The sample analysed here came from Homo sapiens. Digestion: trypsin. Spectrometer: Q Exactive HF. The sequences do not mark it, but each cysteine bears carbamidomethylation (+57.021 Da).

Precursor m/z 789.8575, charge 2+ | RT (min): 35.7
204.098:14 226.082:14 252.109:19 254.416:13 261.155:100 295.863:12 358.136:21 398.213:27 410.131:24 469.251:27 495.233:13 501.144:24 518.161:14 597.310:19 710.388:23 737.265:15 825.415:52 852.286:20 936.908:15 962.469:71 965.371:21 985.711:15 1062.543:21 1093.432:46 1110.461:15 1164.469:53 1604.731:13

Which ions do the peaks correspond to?
261.155 y2+ +NK, 398.213 y3+ +H, 469.251 y4+ +A, 597.310 y5+ +Q, 710.388 y6+ +L, 825.415 y7+ +D, 962.469 y8+ +H, 358.136 b3+ +QDN, 518.161 b4+ +C, 1110.461 b9+, 226.082 b2-H2O+, 501.144 b4-NH3+, 737.265 b6-NH3+, 852.286 b7-NH3+, 965.371 b8-NH3+, 1093.432 b9-NH3+, 1164.469 b10-NH3+, 252.109 HN internal

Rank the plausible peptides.
QDNCVHDLQAHNK
Confidence: 0.99
Not ruled out: n/a